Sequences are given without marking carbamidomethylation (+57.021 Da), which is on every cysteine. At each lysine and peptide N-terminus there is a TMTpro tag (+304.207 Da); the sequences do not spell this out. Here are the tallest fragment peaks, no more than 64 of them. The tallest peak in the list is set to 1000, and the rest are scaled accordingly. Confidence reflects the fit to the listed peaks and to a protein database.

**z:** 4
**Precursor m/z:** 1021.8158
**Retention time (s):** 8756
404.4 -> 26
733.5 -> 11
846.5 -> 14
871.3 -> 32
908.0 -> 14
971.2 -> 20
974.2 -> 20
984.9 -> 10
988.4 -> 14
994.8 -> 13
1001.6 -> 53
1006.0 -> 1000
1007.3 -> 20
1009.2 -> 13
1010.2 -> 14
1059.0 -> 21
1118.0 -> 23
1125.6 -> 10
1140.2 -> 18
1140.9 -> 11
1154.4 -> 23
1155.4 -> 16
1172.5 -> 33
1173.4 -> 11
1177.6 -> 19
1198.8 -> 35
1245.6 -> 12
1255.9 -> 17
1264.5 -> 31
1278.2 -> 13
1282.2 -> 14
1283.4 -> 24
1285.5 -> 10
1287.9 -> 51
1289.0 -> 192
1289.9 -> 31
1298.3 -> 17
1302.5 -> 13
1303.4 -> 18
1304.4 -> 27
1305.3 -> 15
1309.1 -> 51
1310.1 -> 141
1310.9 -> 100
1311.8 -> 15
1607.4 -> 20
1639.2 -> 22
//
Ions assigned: 404.4 (y4^2), 1198.8 (y7 +YID), 871.3 (y12^2), 1154.4 (y17^2), 1118.0 (y26^3), 1172.5 (b17^2), 1639.2 (b25^2), 1304.4 (b28^3 +SLK)
Peptide: WELLQQM(+15.99)N(+0.98)VGTRPINLEPIFQGYIDSLKR
Probability correct: 0.10
Could also be: WELLQQM(+15.99)NVGTRPIN(+0.98)LEPIFQGYIDSLKR 0.10; WELLQQ(+0.98)M(+15.99)NVGTRPINLEPIFQGYIDSLKR 0.05
The fragments leave the site open.

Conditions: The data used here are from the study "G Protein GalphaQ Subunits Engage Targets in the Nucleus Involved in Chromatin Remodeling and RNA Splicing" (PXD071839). Origin (species): Homo sapiens. Sample details: strain: HEK293A; material: cells; extract: streptavidin pulldown of biotinylated proteins; multiplexed conditions: Galphaq(Q209L)-TurboID, Galphaq(wild type)-TurboID, TurboID-CaaX control. Digestion enzyme: trypsin. Precursors were fragmented using CID; instrument: Orbitrap Fusion. Fragment tolerance: 0.5 m/z.